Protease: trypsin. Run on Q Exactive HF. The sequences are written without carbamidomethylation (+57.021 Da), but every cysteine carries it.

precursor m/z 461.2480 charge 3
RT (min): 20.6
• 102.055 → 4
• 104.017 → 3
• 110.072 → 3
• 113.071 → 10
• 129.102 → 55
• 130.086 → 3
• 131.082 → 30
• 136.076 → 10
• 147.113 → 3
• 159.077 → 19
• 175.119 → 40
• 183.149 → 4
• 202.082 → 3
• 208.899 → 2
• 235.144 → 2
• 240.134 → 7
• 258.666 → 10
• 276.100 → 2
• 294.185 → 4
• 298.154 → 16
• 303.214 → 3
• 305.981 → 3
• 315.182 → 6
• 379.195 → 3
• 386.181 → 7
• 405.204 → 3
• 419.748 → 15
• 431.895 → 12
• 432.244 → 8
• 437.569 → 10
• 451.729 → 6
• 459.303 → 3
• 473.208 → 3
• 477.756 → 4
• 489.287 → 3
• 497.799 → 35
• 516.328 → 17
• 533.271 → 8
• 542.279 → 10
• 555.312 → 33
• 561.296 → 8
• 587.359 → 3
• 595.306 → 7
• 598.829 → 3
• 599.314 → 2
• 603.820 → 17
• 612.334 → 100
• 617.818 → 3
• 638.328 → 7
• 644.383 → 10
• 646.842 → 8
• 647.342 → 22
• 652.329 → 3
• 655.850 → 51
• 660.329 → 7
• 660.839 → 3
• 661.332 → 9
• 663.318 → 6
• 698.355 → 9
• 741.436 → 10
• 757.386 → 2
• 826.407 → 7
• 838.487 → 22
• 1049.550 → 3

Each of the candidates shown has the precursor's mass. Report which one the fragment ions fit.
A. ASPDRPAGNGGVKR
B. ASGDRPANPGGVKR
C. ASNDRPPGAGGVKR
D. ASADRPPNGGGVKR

Which one? C, ASNDRPPGAGGVKR. Number of matched b and y ions: 8 for A, 8 for B, 16 for C and 9 for D.

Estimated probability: 99%
Matched peaks:
* 131.082 = a(2)
* 159.077 = b(2)
* 175.119 = y(1)
* 202.082 = SN internal
* 258.666 = y(5)²⁺
* 294.185 = y(6)²⁺
* 303.214 = y(2)
* 386.181 = NDR internal
* 419.748 = y(9)²⁺
* 437.569 = y(13)³⁺
* 459.303 = y(4)
* 473.208 = SNDR internal
* 489.287 = y(10)-NH3²⁺
* 497.799 = y(10)²⁺
* 516.328 = y(5)
* 555.312 = y(11)²⁺
* 587.359 = y(6)
* 595.306 = b(13)-H2O²⁺
* 603.820 = y(12)-NH3²⁺
* 612.334 = y(12)²⁺
* 644.383 = y(7)
* 646.842 = y(13)-H2O²⁺
* 647.342 = y(13)-NH3²⁺
* 655.850 = y(13)²⁺
* 741.436 = y(8)
* 838.487 = y(9)